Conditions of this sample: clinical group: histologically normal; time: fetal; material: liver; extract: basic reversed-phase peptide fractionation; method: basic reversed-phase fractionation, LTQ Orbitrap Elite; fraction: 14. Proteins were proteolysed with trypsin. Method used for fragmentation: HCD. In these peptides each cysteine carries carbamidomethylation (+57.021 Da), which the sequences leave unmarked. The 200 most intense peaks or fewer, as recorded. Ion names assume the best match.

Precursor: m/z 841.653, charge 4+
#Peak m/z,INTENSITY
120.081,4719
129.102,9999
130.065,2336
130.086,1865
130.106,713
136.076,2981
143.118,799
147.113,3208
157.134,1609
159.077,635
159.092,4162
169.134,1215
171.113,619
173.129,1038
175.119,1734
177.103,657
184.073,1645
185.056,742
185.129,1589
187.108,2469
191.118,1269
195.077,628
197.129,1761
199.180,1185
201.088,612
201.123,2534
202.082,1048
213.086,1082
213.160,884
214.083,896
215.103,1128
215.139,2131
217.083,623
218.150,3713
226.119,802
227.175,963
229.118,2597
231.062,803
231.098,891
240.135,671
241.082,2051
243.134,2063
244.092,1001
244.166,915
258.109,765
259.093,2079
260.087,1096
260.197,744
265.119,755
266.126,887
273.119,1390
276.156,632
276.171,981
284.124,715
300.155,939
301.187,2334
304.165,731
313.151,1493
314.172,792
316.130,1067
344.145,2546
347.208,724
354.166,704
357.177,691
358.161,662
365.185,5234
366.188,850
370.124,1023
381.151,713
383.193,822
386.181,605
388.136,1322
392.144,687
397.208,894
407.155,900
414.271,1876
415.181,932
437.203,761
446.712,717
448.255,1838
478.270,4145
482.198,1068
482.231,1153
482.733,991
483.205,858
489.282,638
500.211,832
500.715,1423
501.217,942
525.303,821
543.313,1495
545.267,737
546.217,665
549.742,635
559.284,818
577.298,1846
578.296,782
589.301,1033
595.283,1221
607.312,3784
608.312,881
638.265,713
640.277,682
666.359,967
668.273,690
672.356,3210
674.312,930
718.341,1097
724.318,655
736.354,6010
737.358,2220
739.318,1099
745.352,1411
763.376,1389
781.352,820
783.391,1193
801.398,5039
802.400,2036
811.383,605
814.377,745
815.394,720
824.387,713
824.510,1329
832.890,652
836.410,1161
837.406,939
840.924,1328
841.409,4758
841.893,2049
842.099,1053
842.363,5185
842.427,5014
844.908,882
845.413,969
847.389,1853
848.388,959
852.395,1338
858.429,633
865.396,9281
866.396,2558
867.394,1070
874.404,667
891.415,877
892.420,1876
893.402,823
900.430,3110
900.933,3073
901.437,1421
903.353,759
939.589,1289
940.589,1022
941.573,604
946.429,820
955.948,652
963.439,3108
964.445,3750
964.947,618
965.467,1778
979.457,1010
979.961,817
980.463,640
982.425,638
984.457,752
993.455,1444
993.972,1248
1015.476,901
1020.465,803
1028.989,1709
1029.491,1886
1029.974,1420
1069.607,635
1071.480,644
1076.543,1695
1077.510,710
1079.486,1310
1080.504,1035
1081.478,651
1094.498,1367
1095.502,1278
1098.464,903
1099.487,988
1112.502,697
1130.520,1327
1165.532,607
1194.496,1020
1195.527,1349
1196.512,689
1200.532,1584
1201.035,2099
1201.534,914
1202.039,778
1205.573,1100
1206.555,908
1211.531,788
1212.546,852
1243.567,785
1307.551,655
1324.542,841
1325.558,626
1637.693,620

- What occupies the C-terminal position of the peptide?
  Lysine, K.

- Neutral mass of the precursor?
  With 1.00728 as the proton mass, (m/z − 1.00728) × 4 = 3362.583 Da.

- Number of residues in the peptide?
  Its length is 28 residues.

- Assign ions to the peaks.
  y1: 147.113
y2: 218.150
y3: 365.185
y4: 478.270
y5: 607.312
y6: 736.354
y7: 865.396
y9: 1079.486
b3: 347.208
b4: 448.255
b5: 577.298
b6: 763.376
b7: 892.420
b7²⁺: 446.712
b8²⁺: 482.231
b9: 1076.543
b10: 1205.573
b14²⁺: 836.410
b15²⁺: 900.430
b17²⁺: 1028.989
y1-H2O: 129.102
y1-NH3: 130.086
y2-NH3: 201.123
y3-CH4SO: 301.187
y4-CH4SO: 414.271
y5-CH4SO: 543.313
y5-H2O: 589.301
y6-CH4SO: 672.356
y6-H2O: 718.341
y7-CH4SO: 801.398
y7-H2O: 847.389
y10-CH4SO: 1130.520
y18-NH3²⁺: 1071.480
b5-H2O: 559.284
b7-H2O: 874.404
b8-NH3: 946.429
b16-H2O²⁺: 984.457
a2: 191.118
internal-AL-CO: 157.134
internal-AL: 185.129
internal-DV-CO: 187.108
internal-LT-H2O: 197.129
internal-EA: 201.088
internal-TE-H2O: 213.086
internal-DV: 215.103
internal-LT: 215.139
internal-TD: 217.083
internal-LD: 229.118
internal-DD: 231.062
internal-TE: 231.098
internal-EE-H2O: 241.082
internal-LE: 243.134
internal-EE: 259.093
internal-HQ: 266.126
internal-FK: 276.171
internal-ALD: 300.155
internal-EAL: 314.172
internal-EW: 316.130
internal-LDD: 344.145
internal-VEE: 358.161
internal-EEE-H2O: 370.124
internal-DHQ: 381.151
internal-QWA: 386.181
internal-EEE: 388.136
internal-ALDD: 415.181
internal-TDHQ: 482.198
internal-EEEL: 501.217
internal-KTEW: 545.267
internal-TEWE: 546.217
imm. F: 120.081
imm. W: 159.092
y1-H2O iso1: 130.106
y3 iso1: 366.188
b8²⁺ iso1: 482.733
b5 iso1: 578.296
y5 iso1: 608.312
y6 iso1: 737.358
y7-CH4SO iso1: 802.400
y7-H2O iso1: 848.388
y7 iso1: 866.396
y7 iso2: 867.394
b15²⁺ iso1: 900.933
b15²⁺ iso2: 901.437
b17²⁺ iso1: 1029.491

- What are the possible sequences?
  AFKTEWEALELTDHQWALDDVEEELM[Oxidation]AK
Confidence: confident

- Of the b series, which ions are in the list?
  b3, b4, b5, b6, b7, b8, b9, b10, b14, b15 and b17.

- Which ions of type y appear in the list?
  y1, y2, y3, y4, y5, y6, y7 and y9.

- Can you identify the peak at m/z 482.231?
  The ion at m/z 482.231 is b8²⁺, corresponding to the first 8 residues (AFKTEWEA), charge 2+.